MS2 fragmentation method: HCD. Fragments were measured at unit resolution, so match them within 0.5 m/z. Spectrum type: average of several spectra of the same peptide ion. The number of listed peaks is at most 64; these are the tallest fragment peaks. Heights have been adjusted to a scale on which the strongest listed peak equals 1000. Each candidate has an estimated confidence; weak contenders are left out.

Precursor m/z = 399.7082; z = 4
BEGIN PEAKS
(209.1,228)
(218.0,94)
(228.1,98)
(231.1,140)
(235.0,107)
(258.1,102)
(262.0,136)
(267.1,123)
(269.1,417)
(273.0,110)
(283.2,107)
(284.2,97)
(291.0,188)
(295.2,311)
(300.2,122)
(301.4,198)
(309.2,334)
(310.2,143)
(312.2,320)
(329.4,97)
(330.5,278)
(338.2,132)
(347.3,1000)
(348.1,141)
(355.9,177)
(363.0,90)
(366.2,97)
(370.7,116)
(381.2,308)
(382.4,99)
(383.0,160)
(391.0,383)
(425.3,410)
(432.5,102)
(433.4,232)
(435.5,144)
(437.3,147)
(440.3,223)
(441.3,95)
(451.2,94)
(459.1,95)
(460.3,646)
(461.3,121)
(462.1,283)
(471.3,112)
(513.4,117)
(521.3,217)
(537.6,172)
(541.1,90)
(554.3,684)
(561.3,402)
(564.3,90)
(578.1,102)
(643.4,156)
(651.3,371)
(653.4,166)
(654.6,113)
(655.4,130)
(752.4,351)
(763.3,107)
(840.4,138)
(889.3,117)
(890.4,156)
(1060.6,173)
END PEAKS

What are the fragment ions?
554.3 is y4; 425.3 is y3; 651.3 is y12^2; 752.4 is y6; 312.2 is y2; 295.2 is b2; 1060.6 is y9; 653.4 is y5; 338.2 is a3; 267.1 is a2; 366.2 is b3

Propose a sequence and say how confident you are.
M[Oxidation]FAAVGNHVVELHR - 99%

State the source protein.
Ribosomal small subunit pseudouridine synthase A (rsuA, P0AA43), residues 189 to 202.

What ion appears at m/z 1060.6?
The ion y9 accounts for m/z 1060.6: the last 9 residues (GNHVVELHR), charge 1+.